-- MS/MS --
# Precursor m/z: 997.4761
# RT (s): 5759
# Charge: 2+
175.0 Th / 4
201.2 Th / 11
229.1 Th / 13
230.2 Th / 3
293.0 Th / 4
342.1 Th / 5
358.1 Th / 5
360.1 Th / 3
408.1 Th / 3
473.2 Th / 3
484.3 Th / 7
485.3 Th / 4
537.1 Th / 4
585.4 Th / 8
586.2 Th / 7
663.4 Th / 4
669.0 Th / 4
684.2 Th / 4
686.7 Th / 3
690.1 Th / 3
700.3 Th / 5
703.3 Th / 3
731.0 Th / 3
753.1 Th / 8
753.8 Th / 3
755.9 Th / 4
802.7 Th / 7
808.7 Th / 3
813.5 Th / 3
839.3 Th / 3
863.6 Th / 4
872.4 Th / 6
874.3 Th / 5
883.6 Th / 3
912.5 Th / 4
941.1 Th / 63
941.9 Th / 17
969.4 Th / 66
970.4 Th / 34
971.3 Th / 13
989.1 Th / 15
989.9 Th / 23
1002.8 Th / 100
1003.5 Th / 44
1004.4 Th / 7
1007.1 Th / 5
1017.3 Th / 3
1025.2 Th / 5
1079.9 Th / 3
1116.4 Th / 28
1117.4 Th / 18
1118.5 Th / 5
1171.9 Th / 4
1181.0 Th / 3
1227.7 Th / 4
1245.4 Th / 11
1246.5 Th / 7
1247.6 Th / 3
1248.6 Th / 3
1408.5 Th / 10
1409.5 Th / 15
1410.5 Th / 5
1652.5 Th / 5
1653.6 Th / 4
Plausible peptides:
1. DLLN(deam)EYEFPGDDTPIVR [confident]
Modified residues: deamidation on N4 | Chemical formula: C89H132N20O32 | Theoretical neutral mass: 1992.9317 Da | Bonds covered: 11 of 16 | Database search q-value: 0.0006 | Protein: Elongation factor Tu (tuf, E8RK92) | Position in protein: 157-173 | Species: Filifactor alocis | Observed mass: 1992.938 Da
Marked peaks: 175.0: y1+ | 201.2: a2+ | 229.1: b2+ | 342.1: b3+ | 484.3: y4+ | 585.4: y5+ | 700.3: y6+ | 872.4: y8+ | 883.6: y15++ | 969.4: y9+ | 970.4: y9+ isotope | 1025.2: b8+ | 1116.4: y10+ | 1117.4: y10+ isotope | 1245.4: y11+ | 1246.5: y11+ isotope | 1408.5: y12+ | 1409.5: b12+ | 1410.5: b12+ isotope | 1652.5: y14+ | 1653.6: y14+ isotope

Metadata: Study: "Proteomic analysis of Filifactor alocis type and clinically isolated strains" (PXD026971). Material from Filifactor alocis was analysed. The study compares the whole proteomes of a Filifactor alocis reference strain and nine clinical oral isolates by label-free quantification, in triplicate cultures per strain. Strains carrying the RTX toxin gene ftxA are compared with strains lacking it. Sample conditions: material: cells; medium: fastidious anaerobe agar; time: 3 days; extract: tryptic digest (PreOmics iST). The enzyme used for digestion was trypsin. MS/MS on Orbitrap Fusion, fragmentation by HCD. Low-resolution MS/MS; allow 0.5 m/z on fragment masses.